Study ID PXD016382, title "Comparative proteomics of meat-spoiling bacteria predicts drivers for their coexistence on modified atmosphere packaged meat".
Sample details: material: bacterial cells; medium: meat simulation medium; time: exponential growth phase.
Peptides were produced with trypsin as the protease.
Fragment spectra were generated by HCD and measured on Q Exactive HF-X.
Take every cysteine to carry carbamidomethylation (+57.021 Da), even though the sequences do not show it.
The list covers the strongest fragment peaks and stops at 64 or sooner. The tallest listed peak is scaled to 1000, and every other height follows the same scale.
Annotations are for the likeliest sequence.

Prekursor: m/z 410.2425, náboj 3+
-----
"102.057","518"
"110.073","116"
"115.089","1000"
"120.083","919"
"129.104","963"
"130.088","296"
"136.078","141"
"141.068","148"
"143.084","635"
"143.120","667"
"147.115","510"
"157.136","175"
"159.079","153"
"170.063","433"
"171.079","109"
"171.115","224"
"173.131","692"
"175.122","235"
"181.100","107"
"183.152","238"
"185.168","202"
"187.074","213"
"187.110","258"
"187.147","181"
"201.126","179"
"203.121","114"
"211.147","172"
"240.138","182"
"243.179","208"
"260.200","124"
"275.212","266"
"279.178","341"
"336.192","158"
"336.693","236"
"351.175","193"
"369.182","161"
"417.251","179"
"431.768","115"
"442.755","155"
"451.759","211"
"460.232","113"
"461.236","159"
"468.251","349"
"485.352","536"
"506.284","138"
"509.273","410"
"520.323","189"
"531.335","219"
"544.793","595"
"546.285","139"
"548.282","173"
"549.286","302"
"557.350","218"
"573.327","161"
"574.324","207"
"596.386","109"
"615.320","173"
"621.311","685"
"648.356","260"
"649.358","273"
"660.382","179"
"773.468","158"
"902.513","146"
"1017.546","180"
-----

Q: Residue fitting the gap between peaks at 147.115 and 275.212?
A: Peak-to-peak difference 128.097; matches lysine (K), residue mass 128.095.

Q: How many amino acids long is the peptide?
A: Its length is 10 residues.

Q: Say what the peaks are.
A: y1-H2O = 129.104, immonium F = 120.083, y4 = 485.352, immonium E = 102.057, y1 = 147.115, b4 = 468.251, y1-NH3 = 130.088, y2 = 275.212, y4²⁺ = 243.179, b3-H2O = 351.175, b2 = 240.138, b5 = 615.320, b3 = 369.182, y5-H2O = 596.386

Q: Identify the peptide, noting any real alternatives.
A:
1) (-17.03)-QKEVFEPIKK: almost certain, 99%

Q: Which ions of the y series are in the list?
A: y1, y2 and y4.

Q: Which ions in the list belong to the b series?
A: b2, b3, b4 and b5.

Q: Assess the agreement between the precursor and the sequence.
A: The computed m/z is 410.2361; the error is therefore +15.7 ppm.

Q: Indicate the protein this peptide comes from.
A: Cysteine--tRNA ligase (cysS, A0A1D2LV38, Brochothrix thermosphacta), residues 12 to 21.